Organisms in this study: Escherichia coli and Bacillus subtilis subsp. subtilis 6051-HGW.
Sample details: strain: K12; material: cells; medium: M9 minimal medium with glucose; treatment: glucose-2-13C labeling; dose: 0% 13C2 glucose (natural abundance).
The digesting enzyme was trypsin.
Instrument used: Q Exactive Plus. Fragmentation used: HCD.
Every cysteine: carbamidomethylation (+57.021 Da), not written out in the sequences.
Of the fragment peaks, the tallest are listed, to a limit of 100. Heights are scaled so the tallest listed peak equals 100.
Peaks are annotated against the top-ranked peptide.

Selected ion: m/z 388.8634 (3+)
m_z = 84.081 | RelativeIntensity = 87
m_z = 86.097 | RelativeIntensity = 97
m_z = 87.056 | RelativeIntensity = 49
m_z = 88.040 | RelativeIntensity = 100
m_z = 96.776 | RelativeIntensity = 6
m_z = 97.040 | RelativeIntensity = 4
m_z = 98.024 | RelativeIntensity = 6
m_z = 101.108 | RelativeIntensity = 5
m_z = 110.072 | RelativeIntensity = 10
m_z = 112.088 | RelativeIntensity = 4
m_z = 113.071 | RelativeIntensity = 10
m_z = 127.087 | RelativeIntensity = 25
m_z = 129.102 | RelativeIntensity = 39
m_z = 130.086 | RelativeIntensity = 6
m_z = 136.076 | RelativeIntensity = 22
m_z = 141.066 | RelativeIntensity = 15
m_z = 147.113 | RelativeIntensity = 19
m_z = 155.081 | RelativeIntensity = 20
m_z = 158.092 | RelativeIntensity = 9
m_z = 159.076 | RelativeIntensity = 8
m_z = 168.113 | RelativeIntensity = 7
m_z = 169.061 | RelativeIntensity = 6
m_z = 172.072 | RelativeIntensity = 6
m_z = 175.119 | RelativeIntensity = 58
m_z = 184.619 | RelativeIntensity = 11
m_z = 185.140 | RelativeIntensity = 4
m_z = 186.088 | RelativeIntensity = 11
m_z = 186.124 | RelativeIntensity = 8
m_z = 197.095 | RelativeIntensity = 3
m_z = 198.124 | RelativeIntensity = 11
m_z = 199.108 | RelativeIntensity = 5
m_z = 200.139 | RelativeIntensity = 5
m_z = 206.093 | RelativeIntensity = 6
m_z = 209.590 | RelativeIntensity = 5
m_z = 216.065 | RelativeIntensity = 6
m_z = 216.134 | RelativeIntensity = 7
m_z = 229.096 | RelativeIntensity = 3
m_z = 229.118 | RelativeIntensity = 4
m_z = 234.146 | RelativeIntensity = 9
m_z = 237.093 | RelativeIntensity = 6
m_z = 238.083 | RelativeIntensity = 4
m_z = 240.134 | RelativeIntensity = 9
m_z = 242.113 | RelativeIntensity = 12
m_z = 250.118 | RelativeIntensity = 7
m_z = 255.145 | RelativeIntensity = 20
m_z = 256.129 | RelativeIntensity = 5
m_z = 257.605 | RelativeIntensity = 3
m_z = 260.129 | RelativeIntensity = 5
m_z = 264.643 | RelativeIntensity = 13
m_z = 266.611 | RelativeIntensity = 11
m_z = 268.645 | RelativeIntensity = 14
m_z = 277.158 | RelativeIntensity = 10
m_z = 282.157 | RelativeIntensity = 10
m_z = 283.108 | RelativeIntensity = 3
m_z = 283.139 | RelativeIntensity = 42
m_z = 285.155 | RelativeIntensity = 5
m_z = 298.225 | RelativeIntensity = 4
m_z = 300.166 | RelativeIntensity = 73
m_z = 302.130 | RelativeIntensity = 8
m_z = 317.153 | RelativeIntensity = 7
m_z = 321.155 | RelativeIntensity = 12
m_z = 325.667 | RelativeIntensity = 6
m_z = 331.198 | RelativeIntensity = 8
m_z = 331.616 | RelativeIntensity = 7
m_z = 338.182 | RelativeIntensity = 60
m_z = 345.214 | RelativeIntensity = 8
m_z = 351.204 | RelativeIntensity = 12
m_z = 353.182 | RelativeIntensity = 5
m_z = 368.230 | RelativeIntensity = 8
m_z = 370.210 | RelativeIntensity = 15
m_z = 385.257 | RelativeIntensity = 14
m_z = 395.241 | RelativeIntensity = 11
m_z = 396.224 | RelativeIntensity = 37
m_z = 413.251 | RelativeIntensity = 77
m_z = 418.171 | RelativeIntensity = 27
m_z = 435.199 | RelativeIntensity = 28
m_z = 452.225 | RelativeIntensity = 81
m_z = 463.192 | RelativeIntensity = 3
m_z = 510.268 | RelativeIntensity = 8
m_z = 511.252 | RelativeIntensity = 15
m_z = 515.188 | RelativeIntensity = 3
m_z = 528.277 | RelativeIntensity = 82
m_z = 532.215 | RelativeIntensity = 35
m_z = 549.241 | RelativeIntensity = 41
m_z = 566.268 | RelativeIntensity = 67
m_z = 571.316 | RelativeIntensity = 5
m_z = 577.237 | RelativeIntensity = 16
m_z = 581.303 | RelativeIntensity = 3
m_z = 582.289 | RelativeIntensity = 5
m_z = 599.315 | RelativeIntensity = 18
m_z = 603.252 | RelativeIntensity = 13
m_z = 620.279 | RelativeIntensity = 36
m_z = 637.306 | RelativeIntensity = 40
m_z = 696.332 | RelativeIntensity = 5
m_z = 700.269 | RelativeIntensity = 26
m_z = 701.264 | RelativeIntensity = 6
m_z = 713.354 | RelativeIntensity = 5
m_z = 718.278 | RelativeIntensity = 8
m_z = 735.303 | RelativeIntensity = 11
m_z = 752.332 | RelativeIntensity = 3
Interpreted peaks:
K-NH3 immonium	84.081
L/I immonium	86.097
N immonium	87.056
D immonium	88.040
a1	101.108
R-NH3 immonium	112.088
Y immonium	136.076
y1-NH3	158.092
b2-H2O	168.113
internal-GN	172.072
y1	175.119
internal-AN	186.088
b2	186.124
b4-H2O²⁺	198.124
internal-LD	229.118
b5-NH3²⁺	256.129
b5²⁺	264.643
b3-H2O	282.157
b3-NH3	283.139
internal-GNL	285.155
b3	300.166
y2-NH3	321.155
y2	338.182
a4	385.257
b4-H2O	395.241
b4-NH3	396.224
b4	413.251
y3-NH3	435.199
y3	452.225
internal-ANNY	463.192
b5-H2O	510.268
b5-NH3	511.252
b5	528.277
y4-NH3	549.241
y4	566.268
a6	571.316
b6-H2O	581.303
b6-NH3	582.289
b6	599.315
y5-NH3	620.279
y5	637.306
b7-NH3	696.332
b7	713.354
y6-NH3	735.303
y6	752.332
First choice: KGNLDANNYR
Probability correct: 99%
Precursor mass error: +0.0 ppm
Cleavages seen: 8 of 9
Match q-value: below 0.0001
Taxon: Escherichia coli
Precursor neutral mass: 1163.568 Da